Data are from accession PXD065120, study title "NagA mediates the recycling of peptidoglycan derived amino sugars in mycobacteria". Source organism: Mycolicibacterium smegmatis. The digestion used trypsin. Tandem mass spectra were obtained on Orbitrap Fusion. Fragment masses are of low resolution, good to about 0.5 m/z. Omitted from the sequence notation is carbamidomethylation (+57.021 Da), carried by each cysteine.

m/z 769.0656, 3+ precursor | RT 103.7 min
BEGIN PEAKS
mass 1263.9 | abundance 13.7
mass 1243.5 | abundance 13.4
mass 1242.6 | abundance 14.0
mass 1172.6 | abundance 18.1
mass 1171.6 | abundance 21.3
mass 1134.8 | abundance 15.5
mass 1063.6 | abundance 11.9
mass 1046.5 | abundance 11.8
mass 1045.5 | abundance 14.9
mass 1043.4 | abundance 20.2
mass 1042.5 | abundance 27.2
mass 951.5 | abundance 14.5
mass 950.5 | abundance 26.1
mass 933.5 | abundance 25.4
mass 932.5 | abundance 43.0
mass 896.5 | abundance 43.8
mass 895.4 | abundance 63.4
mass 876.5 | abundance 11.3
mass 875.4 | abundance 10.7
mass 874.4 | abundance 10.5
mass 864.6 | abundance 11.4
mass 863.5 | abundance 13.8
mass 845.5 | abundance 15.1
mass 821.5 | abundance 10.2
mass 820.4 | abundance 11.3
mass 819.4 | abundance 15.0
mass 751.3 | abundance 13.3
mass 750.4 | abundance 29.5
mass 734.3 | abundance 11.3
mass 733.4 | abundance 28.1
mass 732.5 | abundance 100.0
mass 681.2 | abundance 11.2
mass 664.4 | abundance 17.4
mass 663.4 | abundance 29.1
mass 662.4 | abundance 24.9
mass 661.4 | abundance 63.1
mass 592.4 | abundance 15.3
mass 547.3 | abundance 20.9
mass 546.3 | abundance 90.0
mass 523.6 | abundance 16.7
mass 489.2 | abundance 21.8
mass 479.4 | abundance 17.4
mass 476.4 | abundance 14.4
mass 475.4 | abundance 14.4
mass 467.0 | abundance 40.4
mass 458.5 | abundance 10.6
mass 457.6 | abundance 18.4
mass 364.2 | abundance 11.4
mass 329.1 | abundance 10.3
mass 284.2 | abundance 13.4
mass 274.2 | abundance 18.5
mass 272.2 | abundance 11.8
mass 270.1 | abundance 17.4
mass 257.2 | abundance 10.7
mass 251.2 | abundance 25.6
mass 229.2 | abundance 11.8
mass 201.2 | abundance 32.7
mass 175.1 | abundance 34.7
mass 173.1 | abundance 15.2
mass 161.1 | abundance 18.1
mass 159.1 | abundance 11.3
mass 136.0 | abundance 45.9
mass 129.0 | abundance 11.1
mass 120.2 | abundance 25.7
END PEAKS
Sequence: LHLDLASLSIAEFYADGGSAVR (firm)
Monoisotopic mass: 2304.1750 Da; Explained intensity: 72%; Backbone bonds with an ion: 19 of 21; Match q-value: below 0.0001; Taxon: Mycolicibacterium smegmatis; Neutral mass: 2304.175 Da; Order not fixed by the main ion series: L1-H2, G18-S19
Annotated peaks: y(1) = 175.1 | y(2) = 274.2 | y(3)^2+ = 173.1 | y(5) = 489.2 | y(6) = 546.3 | y(7) = 661.4 | y(8) = 732.5 | y(9) = 895.4 | y(10) = 1042.5 | y(11) = 1171.6 | y(12) = 1242.6 | b(2) = 251.2 | b(3) = 364.2 | b(4) = 479.4 | b(5) = 592.4 | b(6) = 663.4 | b(7) = 750.4 | b(8) = 863.5 | b(9) = 950.5 | b(10) = 1063.6 | y(2)-NH3 = 257.2 | b(8)-H2O = 845.5 | b(9)-H2O = 932.5 | b(10)-H2O = 1045.5 | immonium F = 120.2 | immonium Y = 136.0 | y(6) M+1 = 547.3 | y(7) M+1 = 662.4 | y(8) M+1 = 733.4 | b(7) M+1 = 751.3 | y(9) M+1 = 896.5 | b(9)-H2O M+1 = 933.5 | b(9) M+1 = 951.5 | y(10) M+1 = 1043.4 | b(10)-H2O M+1 = 1046.5 | y(11) M+1 = 1172.6 | y(12) M+1 = 1243.5